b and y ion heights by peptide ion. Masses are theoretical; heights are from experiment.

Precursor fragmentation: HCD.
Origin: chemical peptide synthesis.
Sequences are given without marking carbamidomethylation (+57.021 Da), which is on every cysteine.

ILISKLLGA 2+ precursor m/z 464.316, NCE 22
147.076	40	y2
227.175	523	b2
260.160	9	y3
340.259	43	b3
351.231	53	y7++
373.245	4	y4
407.773	30	y8++
419.792	5	b8++
427.292	7	b4
501.340	33	y5
555.386	58	b5
588.372	255	y6
668.471	23	b6
701.456	999	y7
781.555	44	b7
814.540	135	y8
838.576	11	b8

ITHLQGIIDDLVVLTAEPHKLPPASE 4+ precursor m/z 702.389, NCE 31
148.060	43	y1
215.139	41	b2
235.092	115	y2
352.198	87	b3
382.227	62	b7++
403.182	133	y4
438.769	48	b8++
465.282	84	b4
488.267	213	y9++
496.282	58	b9++
500.235	999	y5
553.796	227	b10++
588.306	88	y11++
593.341	148	b5
610.338	80	b11++
613.319	84	y6
638.830	247	y12++
650.362	233	b6
659.872	33	b12++
695.372	356	y13++
741.414	79	y7
744.906	468	y14++
763.446	501	b7
794.441	188	y15++
850.983	35	y16++
876.530	135	b8
878.473	52	y8
908.496	23	y17++
966.010	34	y18++
975.526	387	y9
991.557	71	b9
1104.568	43	y10
1106.584	585	b10
1107.604	270	y21++
1175.605	60	y11
1219.668	257	b11
1276.653	58	y12
1318.737	74	b12
1389.737	33	y13

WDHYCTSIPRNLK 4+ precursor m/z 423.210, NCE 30
147.113	688	y1
260.197	129	y2
314.200	239	y5++
370.742	78	y6++
417.889	61	y10+++
463.575	90	y11+++
464.782	200	y8++
501.917	395	y12+++
530.341	41	y4
544.798	185	y9++
626.329	191	y10++
627.394	999	y5
740.478	47	y6
827.510	139	y7
928.557	111	y8

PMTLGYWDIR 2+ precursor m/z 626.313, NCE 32
175.119	209	y1
229.101	400	b2
288.203	936	y2
330.148	379	b3
403.230	29	y3
589.309	117	y4
752.373	128	y5
809.394	719	y6
922.478	370	y7
964.423	50	b8
1023.526	999	y8
1154.566	338	y9

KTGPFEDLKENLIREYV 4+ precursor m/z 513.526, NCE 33
118.086	999	y1
230.150	105	b2
266.150	58	b5++
281.150	59	y2
287.171	260	b3
384.224	463	b4
531.293	490	b5
547.970	81	b14+++
566.293	889	y4
573.295	99	b10++
582.325	288	y9++
590.984	323	b15+++
630.317	444	b11++
638.867	167	y10++
660.335	131	b6
679.377	750	y5
686.859	141	b12++
696.380	384	y11++
760.901	230	y12++
775.362	214	b7
885.973	97	b15++
888.446	126	b8
906.504	130	y7
1035.547	145	y8

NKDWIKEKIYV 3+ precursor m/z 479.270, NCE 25
118.086	747	y1
243.145	242	b2
272.629	51	b4++
281.150	973	y2
358.172	589	b3
390.237	451	y6++
393.219	38	b6++
394.234	52	y3
446.779	82	y7++
457.740	36	b7++
521.788	355	b8++
539.818	693	y8++
544.251	532	b4
578.330	929	b9++
597.332	999	y9++
651.371	608	y5
657.336	403	b5
659.861	760	b10++
661.379	807	y10++
779.466	488	y6
892.550	31	y7
1042.568	29	b8
1078.630	27	y8